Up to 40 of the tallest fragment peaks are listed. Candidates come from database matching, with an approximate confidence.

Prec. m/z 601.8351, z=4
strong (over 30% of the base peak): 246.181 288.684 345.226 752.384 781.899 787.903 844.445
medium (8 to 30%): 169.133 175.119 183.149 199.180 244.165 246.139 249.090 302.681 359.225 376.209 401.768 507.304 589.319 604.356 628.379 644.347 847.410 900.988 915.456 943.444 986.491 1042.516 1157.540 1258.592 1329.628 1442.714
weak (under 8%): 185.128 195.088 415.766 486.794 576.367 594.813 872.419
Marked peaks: 185.128 = int IA; 195.088 = b2; 246.139 = b5^2; 246.181 = y2; 302.681 = b6^2; 359.225 = b7^2; 376.209 = b4-H2O; 415.766 = b8^2; 589.319 = y5; 594.813 = y11^2; 604.356 = b6; 644.347 = y12^2; 752.384 = y14^2; 787.903 = y15^2; 844.445 = y16^2; 900.988 = y17^2
Match: HGKAPILIATDVASRGLDVEDVK
Certainty: 90%
Runners-up: none found
Modifications: none
Elemental formula: C105H178N30O34
Calculated mass: 2403.3122 Da
Precursor mass error: -0.4 ppm
Matched intensity: 42%
Cleavages seen: 10 of 22
Protein match: Probable ATP-dependent RNA helicase DDX5 (Ddx5, Q61656)
Species: Mus musculus
Neutral mass: 2403.311 Da
Order taken from the database: H1-G2, K3-P5, T10-D11, A13-D18, V19-D21, V22-K23

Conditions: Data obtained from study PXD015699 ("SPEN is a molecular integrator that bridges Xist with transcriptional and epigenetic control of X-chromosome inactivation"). Sample from Mus musculus. Experimental condition: material: nuclear extract; extract: GFP-trap immunoprecipitate. Digestion: trypsin. The instrument in this experiment was Q Exactive HF-X; ions were fragmented by HCD.